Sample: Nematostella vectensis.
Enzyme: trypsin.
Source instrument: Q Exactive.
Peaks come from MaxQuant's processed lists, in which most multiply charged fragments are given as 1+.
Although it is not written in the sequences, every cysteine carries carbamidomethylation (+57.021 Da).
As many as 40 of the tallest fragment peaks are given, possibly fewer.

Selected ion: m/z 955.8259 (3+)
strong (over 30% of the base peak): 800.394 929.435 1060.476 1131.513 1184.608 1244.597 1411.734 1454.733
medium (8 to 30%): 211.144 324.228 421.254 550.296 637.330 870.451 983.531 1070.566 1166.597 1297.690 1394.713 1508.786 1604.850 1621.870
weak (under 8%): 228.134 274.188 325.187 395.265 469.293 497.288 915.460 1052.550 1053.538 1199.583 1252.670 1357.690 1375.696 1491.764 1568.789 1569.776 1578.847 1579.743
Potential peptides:
1) IVFHPEFLSNINPLLAMEYSEFVR [almost certain]
Modified residues: none | Monoisotopic mass: 2864.4571 Da | Mass error: -0.4 ppm | Protein match: Glycogen [starch] synthase (NEMVEDRAFT_v1g164483, A7RZD4) | Location: 465-488 | Protein's organism: Nematostella vectensis | Neutral mass: 2864.456 Da | Order taken from the database: I1-H4, P5-F7, V23-R24
Ions assigned: 211.144 (internal-PL); 228.134 (internal-NI); 274.188 (y2); 324.228 (internal-PLL); 325.187 (internal-INP); 395.265 (internal-PLLA); 421.254 (y3); 469.293 (a4); 497.288 (b4); 550.296 (y4); 637.330 (y5); 800.394 (y6); 870.451 (b7); 929.435 (y7); 983.531 (b8); 1052.550 (b9-H2O); 1060.476 (y8); 1070.566 (b9); 1131.513 (y9); 1166.597 (b10-H2O); 1184.608 (b10); 1244.597 (y10); 1297.690 (b11); 1357.690 (y11); 1394.713 (b12-NH3); 1411.734 (b12); 1454.733 (y12); 1491.764 (b13-NH3); 1508.786 (b13); 1568.789 (y13); 1604.850 (b14-NH3); 1621.870 (b14)